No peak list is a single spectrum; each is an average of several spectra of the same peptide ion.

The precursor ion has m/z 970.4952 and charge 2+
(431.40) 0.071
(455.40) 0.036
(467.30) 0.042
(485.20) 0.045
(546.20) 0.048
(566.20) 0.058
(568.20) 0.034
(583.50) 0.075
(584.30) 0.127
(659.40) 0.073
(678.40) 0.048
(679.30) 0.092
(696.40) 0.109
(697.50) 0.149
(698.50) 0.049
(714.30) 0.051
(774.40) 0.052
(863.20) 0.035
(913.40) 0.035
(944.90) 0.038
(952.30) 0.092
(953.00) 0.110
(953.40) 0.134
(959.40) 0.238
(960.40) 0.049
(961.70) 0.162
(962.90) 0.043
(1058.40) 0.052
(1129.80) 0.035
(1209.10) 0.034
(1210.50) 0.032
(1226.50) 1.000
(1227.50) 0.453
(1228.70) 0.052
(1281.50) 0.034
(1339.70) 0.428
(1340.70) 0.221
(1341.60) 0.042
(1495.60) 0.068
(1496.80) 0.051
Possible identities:
1) QSGTAGVLPAVNADIDAANR 0.99
Mods: none
Calculated monoisotopic mass: 1938.9759 Da
Share of listed intensity explained: 79%
Bonds covered: 10 of 19
From protein: Response regulator mcs4 (mcs4, P87323)
Location: 276-295
Taxon: Schizosaccharomyces pombe
What each peak is:
y4 431.40
y5 546.20
y6 659.40
y7 774.40
y9 959.40
y10 1058.40
y12 1226.50
y13 1339.70
y15 1495.60
y18++ 863.20
b8 714.30
b14 1281.50
b6-NH3 485.20
b7-NH3 584.30
b8-H2O 696.40
b8-NH3 697.50
a11 953.40
parent-H2O++ 961.70
b8-NH3 M+1 698.50
y9 M+1 960.40
y12 M+1 1227.50
y13 M+1 1340.70

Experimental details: Sample source (organism): Schizosaccharomyces pombe. Tandem mass spectra were obtained by CID. Expect fragment mass errors of up to 0.5 m/z.